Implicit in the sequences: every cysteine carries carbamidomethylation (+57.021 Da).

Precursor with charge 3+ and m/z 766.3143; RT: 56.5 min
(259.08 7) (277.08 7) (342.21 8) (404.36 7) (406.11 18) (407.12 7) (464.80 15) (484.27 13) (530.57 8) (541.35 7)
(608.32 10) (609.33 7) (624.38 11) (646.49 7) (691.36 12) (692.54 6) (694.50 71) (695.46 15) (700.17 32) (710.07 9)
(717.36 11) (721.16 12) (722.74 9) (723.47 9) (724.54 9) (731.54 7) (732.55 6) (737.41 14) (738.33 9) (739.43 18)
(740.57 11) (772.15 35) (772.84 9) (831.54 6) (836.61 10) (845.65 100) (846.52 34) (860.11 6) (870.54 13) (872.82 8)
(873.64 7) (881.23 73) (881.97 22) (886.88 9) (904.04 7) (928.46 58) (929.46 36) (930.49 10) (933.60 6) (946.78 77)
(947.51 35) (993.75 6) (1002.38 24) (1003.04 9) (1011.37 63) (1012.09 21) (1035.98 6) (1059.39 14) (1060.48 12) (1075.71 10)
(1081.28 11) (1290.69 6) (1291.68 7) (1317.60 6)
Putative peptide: M(ox)EEMAFPQEEMPNFEEHR - near certain, 99%
Modifications: oxidation on M1; Elemental formula: C97H141N25O34S3; Monoisotopic mass: 2295.9235 Da; Precursor mass error: -1.1 ppm; Explained intensity: 51%; Cleavages seen: 12 of 17; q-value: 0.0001; Protein's organism: Mus musculus; Observed mass: 2295.921 Da; Order not shown by the fragments: F14-R18
What each peak is: 259.08 [b2-H2O], 277.08 [b2], 406.11 [b3], 407.12 [b3 iso1], 464.80 [y7++], 530.57 [y8++], 608.32 [b5], 717.36 [y5], 723.47 [y11++], 772.15 [y12++], 831.54 [y6], 845.65 [y13++], 881.23 [y14++], 928.46 [y7], 929.46 [y7 iso1], 946.78 [y15++], 1011.37 [y16++], 1059.39 [y8], 1060.48 [y8 iso1], 1075.71 [y17++], 1317.60 [y10]

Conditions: Species in the dataset: Mus musculus and Rattus norvegicus. Experimental condition: material: brain membrane fraction; genotype: NRX3 knockout; treatment: affinity purification with anti-NRX3; method: Orbitrap Elite, CID top10. Protease used: trypsin. Fragmentation: CID. Expect fragment mass errors of up to 0.5 m/z.